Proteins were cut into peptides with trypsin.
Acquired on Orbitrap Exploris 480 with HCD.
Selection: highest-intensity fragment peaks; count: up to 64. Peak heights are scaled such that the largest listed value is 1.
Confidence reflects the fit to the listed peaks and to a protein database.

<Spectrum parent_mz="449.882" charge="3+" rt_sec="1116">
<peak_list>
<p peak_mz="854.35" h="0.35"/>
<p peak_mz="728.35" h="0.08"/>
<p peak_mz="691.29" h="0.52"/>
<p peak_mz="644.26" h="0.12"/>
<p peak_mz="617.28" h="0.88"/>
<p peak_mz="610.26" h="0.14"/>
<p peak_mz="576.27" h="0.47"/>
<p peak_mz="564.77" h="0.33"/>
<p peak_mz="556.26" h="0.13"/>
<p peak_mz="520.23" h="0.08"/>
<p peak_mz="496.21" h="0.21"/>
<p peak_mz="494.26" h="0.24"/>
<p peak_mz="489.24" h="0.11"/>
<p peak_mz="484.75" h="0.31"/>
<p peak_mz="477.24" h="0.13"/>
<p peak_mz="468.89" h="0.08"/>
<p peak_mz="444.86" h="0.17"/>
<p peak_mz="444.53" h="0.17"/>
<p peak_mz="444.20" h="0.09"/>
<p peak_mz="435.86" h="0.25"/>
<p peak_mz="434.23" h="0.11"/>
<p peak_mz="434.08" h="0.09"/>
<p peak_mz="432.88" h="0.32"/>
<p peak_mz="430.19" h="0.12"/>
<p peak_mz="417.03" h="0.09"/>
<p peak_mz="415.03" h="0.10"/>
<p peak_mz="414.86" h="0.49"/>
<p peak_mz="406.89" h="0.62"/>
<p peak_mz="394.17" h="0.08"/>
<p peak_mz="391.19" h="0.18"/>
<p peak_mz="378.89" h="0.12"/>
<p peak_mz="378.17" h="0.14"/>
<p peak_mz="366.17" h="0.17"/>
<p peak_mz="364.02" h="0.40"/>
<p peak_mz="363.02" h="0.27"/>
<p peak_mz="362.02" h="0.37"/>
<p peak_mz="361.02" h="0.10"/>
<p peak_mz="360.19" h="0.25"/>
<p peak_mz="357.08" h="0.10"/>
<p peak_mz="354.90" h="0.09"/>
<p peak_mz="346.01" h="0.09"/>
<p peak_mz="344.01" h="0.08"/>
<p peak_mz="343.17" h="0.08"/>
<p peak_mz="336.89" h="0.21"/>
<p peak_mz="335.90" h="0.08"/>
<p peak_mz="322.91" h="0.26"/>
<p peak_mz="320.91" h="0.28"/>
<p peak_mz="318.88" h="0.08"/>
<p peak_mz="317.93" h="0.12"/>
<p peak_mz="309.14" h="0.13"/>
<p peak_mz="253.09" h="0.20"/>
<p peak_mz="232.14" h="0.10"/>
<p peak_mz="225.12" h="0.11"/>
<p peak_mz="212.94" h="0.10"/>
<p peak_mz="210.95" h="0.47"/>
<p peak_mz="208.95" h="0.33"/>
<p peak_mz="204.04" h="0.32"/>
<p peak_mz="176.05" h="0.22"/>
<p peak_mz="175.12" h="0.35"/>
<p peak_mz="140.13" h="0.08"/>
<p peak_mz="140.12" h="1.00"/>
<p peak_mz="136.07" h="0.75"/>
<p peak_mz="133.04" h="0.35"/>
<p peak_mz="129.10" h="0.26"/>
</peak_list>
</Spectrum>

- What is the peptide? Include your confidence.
  1. KLDHYDSEQGR [99%]

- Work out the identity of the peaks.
  175.12 (y_1) | 232.14 (y_2) | 360.19 (y_3) | 489.24 (y_4) | 576.27 (y_5) | 691.29 (y_6) | 854.35 (y_7) | 496.21 (y_8^2) | 610.26 (y_10^2) | 494.26 (b_4) | 430.19 (b_7^2) | 343.17 (y_3-NH3) | 477.24 (b_4-NH3) | 378.17 (b_6-NH3^2) | 444.20 (precursor-NH3^3) | 366.17 (int. LDH) | 136.07 (Imm-Y)

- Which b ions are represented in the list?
  b4 and b7.